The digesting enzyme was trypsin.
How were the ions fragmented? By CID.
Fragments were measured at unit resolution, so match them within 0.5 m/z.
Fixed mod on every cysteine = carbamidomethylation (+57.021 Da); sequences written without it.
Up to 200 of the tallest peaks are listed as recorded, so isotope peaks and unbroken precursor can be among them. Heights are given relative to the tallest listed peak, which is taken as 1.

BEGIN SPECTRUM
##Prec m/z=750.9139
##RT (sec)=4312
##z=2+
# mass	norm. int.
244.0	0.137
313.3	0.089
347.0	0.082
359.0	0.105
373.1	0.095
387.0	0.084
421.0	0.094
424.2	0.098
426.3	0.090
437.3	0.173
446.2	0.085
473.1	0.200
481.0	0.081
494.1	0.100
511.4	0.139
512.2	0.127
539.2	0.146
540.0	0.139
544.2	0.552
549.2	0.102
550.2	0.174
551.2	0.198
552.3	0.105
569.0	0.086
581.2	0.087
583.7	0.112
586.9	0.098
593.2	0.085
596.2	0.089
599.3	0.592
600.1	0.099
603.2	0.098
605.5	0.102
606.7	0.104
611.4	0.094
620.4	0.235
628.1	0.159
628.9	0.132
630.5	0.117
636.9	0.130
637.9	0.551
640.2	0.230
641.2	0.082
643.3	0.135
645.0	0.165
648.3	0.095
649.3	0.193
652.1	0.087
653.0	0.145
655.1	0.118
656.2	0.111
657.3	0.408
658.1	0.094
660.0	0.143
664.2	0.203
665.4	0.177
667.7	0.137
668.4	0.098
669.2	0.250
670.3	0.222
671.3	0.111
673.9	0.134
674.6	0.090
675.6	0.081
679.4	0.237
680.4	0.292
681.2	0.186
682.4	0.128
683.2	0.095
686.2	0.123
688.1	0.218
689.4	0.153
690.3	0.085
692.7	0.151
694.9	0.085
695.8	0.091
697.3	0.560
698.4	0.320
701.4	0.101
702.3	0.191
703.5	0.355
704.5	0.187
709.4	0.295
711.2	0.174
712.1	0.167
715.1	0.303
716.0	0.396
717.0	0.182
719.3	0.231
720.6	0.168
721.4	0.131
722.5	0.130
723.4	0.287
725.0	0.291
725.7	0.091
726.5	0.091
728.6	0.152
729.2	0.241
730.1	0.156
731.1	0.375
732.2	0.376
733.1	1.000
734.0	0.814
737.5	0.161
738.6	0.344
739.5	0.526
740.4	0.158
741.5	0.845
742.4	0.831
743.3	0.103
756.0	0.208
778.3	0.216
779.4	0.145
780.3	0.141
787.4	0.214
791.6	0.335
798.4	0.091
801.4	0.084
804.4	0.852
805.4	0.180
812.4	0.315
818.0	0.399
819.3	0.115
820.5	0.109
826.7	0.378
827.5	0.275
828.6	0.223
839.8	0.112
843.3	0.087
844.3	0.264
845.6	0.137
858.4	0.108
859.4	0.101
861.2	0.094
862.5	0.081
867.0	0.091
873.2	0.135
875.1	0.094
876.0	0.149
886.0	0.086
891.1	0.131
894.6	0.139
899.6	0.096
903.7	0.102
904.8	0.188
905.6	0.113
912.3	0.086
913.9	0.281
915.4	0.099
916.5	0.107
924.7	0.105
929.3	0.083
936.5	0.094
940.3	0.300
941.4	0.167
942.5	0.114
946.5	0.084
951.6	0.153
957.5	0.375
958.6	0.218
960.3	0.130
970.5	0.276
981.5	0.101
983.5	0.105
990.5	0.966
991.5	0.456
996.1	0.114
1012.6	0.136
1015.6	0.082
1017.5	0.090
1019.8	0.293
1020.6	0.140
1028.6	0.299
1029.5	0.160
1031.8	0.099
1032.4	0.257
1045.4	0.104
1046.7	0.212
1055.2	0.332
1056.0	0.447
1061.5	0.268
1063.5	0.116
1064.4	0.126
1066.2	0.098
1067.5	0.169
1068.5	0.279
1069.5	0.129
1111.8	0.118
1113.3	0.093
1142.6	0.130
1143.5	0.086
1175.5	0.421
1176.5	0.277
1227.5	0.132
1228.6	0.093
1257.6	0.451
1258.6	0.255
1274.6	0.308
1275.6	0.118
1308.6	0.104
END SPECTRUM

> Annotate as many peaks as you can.
473.1 -> y4; 544.2 -> y5; 657.3 -> y6; 804.4 -> y7; 990.5 -> y8; 1061.5 -> y9; 1175.5 -> y10; 1274.6 -> y11; 637.9 -> y11++; 697.3 -> b6; 957.5 -> b8; 1028.6 -> b9; 1142.6 -> b10; 1257.6 -> b11; 680.4 -> b6-NH3; 741.5 -> precursor-H2O++; 658.1 -> y6 isotope; 698.4 -> b6 isotope; 805.4 -> y7 isotope; 958.6 -> b8 isotope; 991.5 -> y8 isotope; 1029.5 -> b9 isotope; 1143.5 -> b10 isotope; 1176.5 -> y10 isotope; 1258.6 -> b11 isotope; 1275.6 -> y11 isotope

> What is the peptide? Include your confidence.
ILVNAWFLANDPK
Confidence: firm

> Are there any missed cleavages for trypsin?
There are none.

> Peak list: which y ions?
y4, y5, y6, y7, y8, y9, y10 and y11.

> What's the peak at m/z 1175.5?
Peak m/z 1175.5 -> y10: the last 10 residues (NAWFLANDPK), charge 1+.